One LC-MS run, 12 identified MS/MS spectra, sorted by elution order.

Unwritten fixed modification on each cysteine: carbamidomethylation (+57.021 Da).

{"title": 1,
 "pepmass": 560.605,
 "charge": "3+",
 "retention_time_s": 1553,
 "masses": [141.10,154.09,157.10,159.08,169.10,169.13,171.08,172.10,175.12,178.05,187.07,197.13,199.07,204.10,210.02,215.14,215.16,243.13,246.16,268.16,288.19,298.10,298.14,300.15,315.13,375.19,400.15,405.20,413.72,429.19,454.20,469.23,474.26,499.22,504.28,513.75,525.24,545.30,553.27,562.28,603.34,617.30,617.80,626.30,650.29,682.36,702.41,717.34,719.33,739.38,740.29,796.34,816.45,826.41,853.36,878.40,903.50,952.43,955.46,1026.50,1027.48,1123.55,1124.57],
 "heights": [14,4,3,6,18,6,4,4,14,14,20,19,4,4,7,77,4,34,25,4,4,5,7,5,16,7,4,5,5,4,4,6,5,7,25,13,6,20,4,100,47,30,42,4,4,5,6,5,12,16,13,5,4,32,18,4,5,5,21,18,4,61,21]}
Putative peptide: LEGEQPAESGHAVEAR
Confidence in the match: 0.99
Share of listed intensity explained: 70%; Bonds covered: 14 of 15; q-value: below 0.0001
Assignments:
m/z 141.10: int. PA-CO
m/z 159.08: int. EG-CO
m/z 169.10: int. PA
m/z 175.12: y(1)
m/z 187.07: int. EG
m/z 215.14: a(2)
m/z 243.13: b(2)
m/z 246.16: y(2)
m/z 298.14: int. PAE
m/z 300.15: b(3)
m/z 315.13: int. GEQ
m/z 375.19: y(3)
m/z 405.20: y(8)-NH3 2+
m/z 413.72: y(8) 2+
m/z 429.19: b(4)
m/z 469.23: y(9)-H2O 2+
m/z 474.26: y(4)
m/z 513.75: y(10) 2+
m/z 545.30: y(5)
m/z 553.27: y(11)-H2O 2+
m/z 562.28: y(11) 2+
m/z 617.30: y(12)-H2O 2+
m/z 617.80: y(12)-NH3 2+
m/z 626.30: y(12) 2+
m/z 682.36: y(6)
m/z 719.33: y(14) 2+
m/z 739.38: y(7)
m/z 826.41: y(8)
m/z 955.46: y(9)
m/z 1026.50: y(10)
m/z 1123.55: y(11)

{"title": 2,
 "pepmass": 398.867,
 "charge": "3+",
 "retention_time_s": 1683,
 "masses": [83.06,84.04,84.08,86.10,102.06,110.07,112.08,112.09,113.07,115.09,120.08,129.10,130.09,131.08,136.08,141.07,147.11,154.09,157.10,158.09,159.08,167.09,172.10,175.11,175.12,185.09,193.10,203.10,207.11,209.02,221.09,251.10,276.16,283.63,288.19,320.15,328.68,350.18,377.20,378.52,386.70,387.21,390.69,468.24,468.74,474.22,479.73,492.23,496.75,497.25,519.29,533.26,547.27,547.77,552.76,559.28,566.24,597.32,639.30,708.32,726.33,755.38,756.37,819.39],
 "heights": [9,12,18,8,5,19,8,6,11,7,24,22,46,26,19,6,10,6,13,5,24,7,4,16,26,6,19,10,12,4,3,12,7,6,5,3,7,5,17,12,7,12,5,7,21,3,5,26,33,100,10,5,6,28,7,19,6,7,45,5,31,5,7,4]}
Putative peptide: TTGYGRPSAER
Confidence in the match: 0.99
Share of listed intensity explained: 21%; Bonds covered: 6 of 10; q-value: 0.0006
Assignments:
m/z 84.04: imm. E-H2O
m/z 102.06: imm. E
m/z 112.09: imm. R-NH3
m/z 136.08: imm. Y
m/z 158.09: y(1)-NH3
m/z 175.11: a(2)
m/z 175.12: y(1)
m/z 185.09: b(2)-H2O
m/z 203.10: b(2)
m/z 386.70: y(7) 2+
m/z 468.24: y(8) 2+
m/z 496.75: y(9) 2+
m/z 547.27: y(10) 2+
m/z 559.28: y(5)
m/z 755.38: y(7)-NH3
Probable co-eluting peptide: ASFDTEK, charge 2, m/z 399.19; its peaks: y(1) 147.11, b(2) 159.08, y(2) 276.16, y(3) 377.20, y(4) 492.23, y(5) 639.30, y(6) 726.33

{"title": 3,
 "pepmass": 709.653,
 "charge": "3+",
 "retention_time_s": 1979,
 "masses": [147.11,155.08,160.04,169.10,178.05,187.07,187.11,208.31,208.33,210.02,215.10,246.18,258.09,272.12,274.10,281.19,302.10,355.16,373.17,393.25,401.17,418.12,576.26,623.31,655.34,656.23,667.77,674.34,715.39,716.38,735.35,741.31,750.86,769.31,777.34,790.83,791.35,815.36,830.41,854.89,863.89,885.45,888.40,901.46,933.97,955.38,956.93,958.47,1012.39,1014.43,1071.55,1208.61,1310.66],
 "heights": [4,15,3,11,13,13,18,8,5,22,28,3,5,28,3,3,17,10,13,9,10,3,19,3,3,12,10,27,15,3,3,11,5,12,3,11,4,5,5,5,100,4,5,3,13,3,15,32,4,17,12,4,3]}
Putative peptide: VDGEPCCTHIGADGAGHFVK
Confidence in the match: 0.99
Share of listed intensity explained: 64%; Bonds covered: 16 of 19; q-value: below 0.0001
Assignments:
m/z 147.11: y(1)
m/z 187.07: int. GE
m/z 187.11: a(2)
m/z 215.10: b(2)
m/z 246.18: y(2)
m/z 258.09: int. PC
m/z 272.12: b(3)
m/z 302.10: int. DGE
m/z 373.17: a(4)
m/z 393.25: y(3)
m/z 401.17: b(4)
m/z 418.12: int. PCC
m/z 655.34: y(13) 2+
m/z 656.23: int. PCCTH
m/z 715.39: y(7)
m/z 735.35: y(14) 2+
m/z 769.31: int. PCCTHI
m/z 815.36: y(15) 2+
m/z 830.41: y(8)
m/z 854.89: y(16)-H2O 2+
m/z 863.89: y(16) 2+
m/z 901.46: y(9)
m/z 956.93: y(18) 2+
m/z 958.47: y(10)
m/z 1014.43: y(19) 2+
m/z 1071.55: y(11)
m/z 1208.61: y(12)

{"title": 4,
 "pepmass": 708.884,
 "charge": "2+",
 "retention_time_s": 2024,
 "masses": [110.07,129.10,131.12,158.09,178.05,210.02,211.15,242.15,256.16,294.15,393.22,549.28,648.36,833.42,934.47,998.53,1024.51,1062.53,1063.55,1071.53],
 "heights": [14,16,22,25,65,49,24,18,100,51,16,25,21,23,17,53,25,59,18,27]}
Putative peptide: VGVVGATGQVGAVM(+15.99)R
Confidence in the match: 0.90
Share of listed intensity explained: 40%; Bonds covered: 4 of 14; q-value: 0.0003
Assignments:
m/z 129.10: a(2)
m/z 256.16: b(3)
m/z 833.42: y(8)
m/z 934.47: y(9)
m/z 998.53: y(11)-CH4SO
m/z 1062.53: y(11)

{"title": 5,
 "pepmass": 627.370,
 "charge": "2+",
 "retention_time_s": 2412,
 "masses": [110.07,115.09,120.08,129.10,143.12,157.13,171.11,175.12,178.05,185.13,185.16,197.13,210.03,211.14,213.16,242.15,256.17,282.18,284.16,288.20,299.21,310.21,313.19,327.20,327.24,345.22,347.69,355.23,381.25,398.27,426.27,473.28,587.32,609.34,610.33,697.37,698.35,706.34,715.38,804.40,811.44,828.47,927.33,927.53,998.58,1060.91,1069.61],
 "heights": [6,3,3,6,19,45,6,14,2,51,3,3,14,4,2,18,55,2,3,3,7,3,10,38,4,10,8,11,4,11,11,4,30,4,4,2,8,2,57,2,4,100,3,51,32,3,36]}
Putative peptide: ALAAVLQNQGLR
Confidence in the match: 0.99
Share of listed intensity explained: 87%; Bonds covered: 10 of 11; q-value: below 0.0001
Assignments:
m/z 143.12: int. AV-CO
m/z 157.13: a(2)
m/z 171.11: int. AV
m/z 175.12: y(1)
m/z 185.13: b(2)
m/z 185.16: int. VL-CO
m/z 213.16: int. VL
m/z 242.15: int. LQ
m/z 256.17: b(3)
m/z 288.20: y(2)
m/z 299.21: a(4)
m/z 327.20: b(4)
m/z 345.22: y(3)
m/z 355.23: int. LAAV
m/z 398.27: a(5)
m/z 426.27: b(5)
m/z 473.28: y(4)
m/z 587.32: y(5)
m/z 698.35: y(6)-NH3
m/z 715.38: y(6)
m/z 811.44: y(7)-NH3
m/z 828.47: y(7)
m/z 927.53: y(8)
m/z 998.58: y(9)
m/z 1069.61: y(10)

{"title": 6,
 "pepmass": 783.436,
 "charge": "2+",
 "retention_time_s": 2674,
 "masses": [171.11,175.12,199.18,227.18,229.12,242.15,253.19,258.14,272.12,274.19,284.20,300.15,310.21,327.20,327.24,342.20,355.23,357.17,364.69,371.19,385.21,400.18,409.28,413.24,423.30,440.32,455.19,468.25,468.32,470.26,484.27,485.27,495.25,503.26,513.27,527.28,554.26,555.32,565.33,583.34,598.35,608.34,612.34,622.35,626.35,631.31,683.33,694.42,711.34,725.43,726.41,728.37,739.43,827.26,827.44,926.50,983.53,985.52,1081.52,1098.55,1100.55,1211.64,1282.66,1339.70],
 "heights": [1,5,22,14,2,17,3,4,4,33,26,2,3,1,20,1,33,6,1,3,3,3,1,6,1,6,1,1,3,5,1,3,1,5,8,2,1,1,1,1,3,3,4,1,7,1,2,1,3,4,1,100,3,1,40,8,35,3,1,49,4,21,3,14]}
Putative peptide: LLGAIDGVVPQGGDVR
Confidence in the match: 0.99
Share of listed intensity explained: 85%; Bonds covered: 11 of 15; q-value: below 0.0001
Assignments:
m/z 171.11: int. LG
m/z 175.12: y(1)
m/z 199.18: a(2)
m/z 227.18: b(2)
m/z 229.12: int. ID
m/z 242.15: int. LGA
m/z 272.12: int. DGV
m/z 274.19: y(2)
m/z 284.20: b(3)
m/z 300.15: int. AID
m/z 327.24: a(4)
m/z 355.23: b(4)
m/z 357.17: int. GAID
m/z 371.19: int. DGVV
m/z 385.21: int. IDGV
m/z 440.32: a(5)
m/z 455.19: int. PQGGD
m/z 468.32: b(5)
m/z 503.26: y(5)
m/z 554.26: int. PQGGDV
m/z 565.33: b(6)-H2O
m/z 583.34: b(6)
m/z 622.35: b(7)-H2O
m/z 711.34: y(7)-NH3
m/z 728.37: y(7)
m/z 739.43: b(8)
m/z 827.44: y(8)
m/z 926.50: y(9)
m/z 983.53: y(10)
m/z 1081.52: y(11)-NH3
m/z 1098.55: y(11)
m/z 1211.64: y(12)
m/z 1339.70: y(14)

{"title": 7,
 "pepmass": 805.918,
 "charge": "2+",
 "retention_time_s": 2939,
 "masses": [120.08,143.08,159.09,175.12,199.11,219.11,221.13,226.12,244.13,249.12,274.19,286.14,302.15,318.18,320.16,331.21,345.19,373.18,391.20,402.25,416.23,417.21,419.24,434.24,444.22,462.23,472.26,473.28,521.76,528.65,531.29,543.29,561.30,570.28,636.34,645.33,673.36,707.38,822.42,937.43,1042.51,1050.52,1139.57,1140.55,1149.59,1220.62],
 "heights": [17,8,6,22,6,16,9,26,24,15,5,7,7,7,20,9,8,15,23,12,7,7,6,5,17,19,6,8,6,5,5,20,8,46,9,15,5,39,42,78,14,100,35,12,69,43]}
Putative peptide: AATFAVLDDAYAAGVR
Confidence in the match: 0.90
Share of listed intensity explained: 78%; Bonds covered: 14 of 15; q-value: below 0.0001
Assignments:
m/z 120.08: imm. F
m/z 143.08: b(2)
m/z 175.12: y(1)
m/z 219.11: int. FA
m/z 221.13: int. TF-CO
m/z 226.12: b(3)-H2O
m/z 244.13: b(3)
m/z 249.12: int. TF
m/z 274.19: y(2)
m/z 302.15: int. ATF-H2O
m/z 318.18: int. FAV
m/z 320.16: int. ATF
m/z 331.21: y(3)
m/z 373.18: b(4)-H2O
m/z 391.20: b(4)
m/z 402.25: y(4)
m/z 434.24: a(5)
m/z 444.22: b(5)-H2O
m/z 462.23: b(5)
m/z 473.28: y(5)
m/z 543.29: b(6)-H2O
m/z 561.30: b(6)
m/z 636.34: y(6)
m/z 707.38: y(7)
m/z 822.42: y(8)
m/z 937.43: y(9)
m/z 1050.52: y(10)
m/z 1149.59: y(11)
m/z 1220.62: y(12)
Probable co-eluting peptide: GELGDPPGGWPEPFR, charge 2, m/z 805.88; its peaks: y(3) 419.24, y(5) 645.33, y(9) 1042.51, y(10) 1139.57

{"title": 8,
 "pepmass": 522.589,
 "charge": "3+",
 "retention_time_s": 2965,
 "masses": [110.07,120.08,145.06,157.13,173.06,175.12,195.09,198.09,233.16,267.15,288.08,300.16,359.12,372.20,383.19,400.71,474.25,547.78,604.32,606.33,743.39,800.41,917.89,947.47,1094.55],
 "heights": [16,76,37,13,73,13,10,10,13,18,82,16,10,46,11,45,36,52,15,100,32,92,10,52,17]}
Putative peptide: DGDAIFFGHGFNIR
Confidence in the match: 0.99
Share of listed intensity explained: 92%; Bonds covered: 9 of 13; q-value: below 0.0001
Assignments:
m/z 110.07: imm. H
m/z 120.08: imm. F
m/z 145.06: a(2)
m/z 173.06: b(2)
m/z 175.12: y(1)
m/z 195.09: int. GH
m/z 288.08: b(3)
m/z 300.16: int. DAI
m/z 359.12: b(4)
m/z 372.20: y(6) 2+
m/z 400.71: y(7) 2+
m/z 474.25: y(8) 2+
m/z 547.78: y(9) 2+
m/z 604.32: y(10) 2+
m/z 606.33: y(5)
m/z 743.39: y(6)
m/z 800.41: y(7)
m/z 947.47: y(8)
m/z 1094.55: y(9)

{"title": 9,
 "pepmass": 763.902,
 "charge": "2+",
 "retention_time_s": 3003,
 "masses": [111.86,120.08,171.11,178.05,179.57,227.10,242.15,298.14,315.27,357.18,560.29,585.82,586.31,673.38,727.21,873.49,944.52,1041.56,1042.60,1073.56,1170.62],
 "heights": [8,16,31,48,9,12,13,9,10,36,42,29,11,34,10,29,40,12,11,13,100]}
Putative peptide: IGADPEATVLGWAAR
Confidence in the match: 0.99
Share of listed intensity explained: 74%; Bonds covered: 8 of 14; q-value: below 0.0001
Assignments:
m/z 171.11: b(2)
m/z 227.10: int. PE
m/z 242.15: b(3)
m/z 298.14: int. PEA
m/z 357.18: b(4)
m/z 560.29: y(5)
m/z 585.82: y(11) 2+
m/z 673.38: y(6)
m/z 873.49: y(8)
m/z 944.52: y(9)
m/z 1073.56: y(10)
m/z 1170.62: y(11)

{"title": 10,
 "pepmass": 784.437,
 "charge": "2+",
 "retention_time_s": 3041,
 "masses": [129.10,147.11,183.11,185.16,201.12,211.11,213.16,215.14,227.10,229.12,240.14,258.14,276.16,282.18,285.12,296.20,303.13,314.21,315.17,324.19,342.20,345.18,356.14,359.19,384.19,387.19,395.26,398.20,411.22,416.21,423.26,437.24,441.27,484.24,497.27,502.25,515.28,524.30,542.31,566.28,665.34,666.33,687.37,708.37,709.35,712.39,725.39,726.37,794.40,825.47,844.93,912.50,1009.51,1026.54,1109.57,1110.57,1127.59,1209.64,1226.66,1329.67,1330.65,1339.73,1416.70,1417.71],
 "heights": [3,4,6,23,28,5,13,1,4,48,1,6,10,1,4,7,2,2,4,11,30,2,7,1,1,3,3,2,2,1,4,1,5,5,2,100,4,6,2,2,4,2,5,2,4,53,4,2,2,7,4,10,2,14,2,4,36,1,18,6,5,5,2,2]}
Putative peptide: EVIVTNSLPIPEEK
Confidence in the match: 0.99
Share of listed intensity explained: 87%; Bonds covered: 10 of 13; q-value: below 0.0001
Assignments:
m/z 129.10: y(1)-H2O
m/z 147.11: y(1)
m/z 185.16: int. VI-CO
m/z 201.12: a(2)
m/z 211.11: b(2)-H2O
m/z 213.16: int. VI
m/z 227.10: int. PE
m/z 229.12: b(2)
m/z 258.14: y(2)-H2O
m/z 276.16: y(2)
m/z 285.12: int. TNS-H2O
m/z 303.13: int. TNS
m/z 314.21: a(3)
m/z 315.17: int. VTN
m/z 324.19: b(3)-H2O
m/z 342.20: b(3)
m/z 356.14: int. PEE
m/z 387.19: y(3)-H2O
m/z 416.21: int. TNSL
m/z 423.26: b(4)-H2O
m/z 437.24: int. PIPE
m/z 441.27: b(4)
m/z 484.24: y(4)-H2O
m/z 502.25: y(4)
m/z 524.30: b(5)-H2O
m/z 542.31: b(5)
m/z 566.28: int. PIPEE
m/z 712.39: y(6)
m/z 725.39: b(7)-H2O
m/z 825.47: y(7)
m/z 912.50: y(8)
m/z 1009.51: y(9)-NH3
m/z 1026.54: y(9)
m/z 1109.57: y(10)-H2O
m/z 1110.57: y(10)-NH3
m/z 1127.59: y(10)
m/z 1209.64: y(11)-NH3
m/z 1226.66: y(11)
m/z 1339.73: y(12)

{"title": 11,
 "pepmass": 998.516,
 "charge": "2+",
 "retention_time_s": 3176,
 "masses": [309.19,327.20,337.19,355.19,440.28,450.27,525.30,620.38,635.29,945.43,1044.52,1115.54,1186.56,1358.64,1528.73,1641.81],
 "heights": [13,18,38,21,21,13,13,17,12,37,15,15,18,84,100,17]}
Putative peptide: GPSLIGIGDAAVYFQTSSGR
Confidence in the match: 0.90
Share of listed intensity explained: 90%; Bonds covered: 8 of 19; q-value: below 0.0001
Assignments:
m/z 327.20: a(4)
m/z 337.19: b(4)-H2O
m/z 355.19: b(4)
m/z 450.27: b(5)-H2O
m/z 525.30: b(6)
m/z 620.38: b(7)-H2O
m/z 945.43: y(8)
m/z 1044.52: y(9)
m/z 1115.54: y(10)
m/z 1186.56: y(11)
m/z 1358.64: y(13)
m/z 1528.73: y(15)
m/z 1641.81: y(16)

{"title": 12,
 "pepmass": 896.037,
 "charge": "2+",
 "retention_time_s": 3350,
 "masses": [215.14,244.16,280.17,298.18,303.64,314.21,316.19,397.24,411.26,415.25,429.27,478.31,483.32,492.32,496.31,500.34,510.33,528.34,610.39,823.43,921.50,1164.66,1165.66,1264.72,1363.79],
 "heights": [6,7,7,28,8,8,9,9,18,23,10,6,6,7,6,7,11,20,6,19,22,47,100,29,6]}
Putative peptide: LTTLVVPADGTPALVVPK
Confidence in the match: 0.90
Share of listed intensity explained: 69%; Bonds covered: 7 of 17; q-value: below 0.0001
Assignments:
m/z 215.14: b(2)
m/z 244.16: y(2)
m/z 298.18: b(3)-H2O
m/z 314.21: int. TLV
m/z 316.19: b(3)
m/z 411.26: b(4)-H2O
m/z 415.25: int. TTLV
m/z 429.27: b(4)
m/z 500.34: a(5)
m/z 510.33: b(5)-H2O
m/z 528.34: b(5)
m/z 1164.66: y(12)
m/z 1165.66: b(12)

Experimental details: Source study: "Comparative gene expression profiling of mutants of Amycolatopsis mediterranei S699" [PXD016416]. Taxon: Amycolatopsis mediterranei S699. Proteome profiling compares wild type Amycolatopsis mediterranei S699 with the mutant DCO#34, which produces 24-desmethylrifamycin B, at 42 h and 96 h of growth to study how rifamycin and its analog are made. A strain that does not produce the analog serves as negative control. Sample details: material: cells. The digestion used trypsin. The data come from Q Exactive.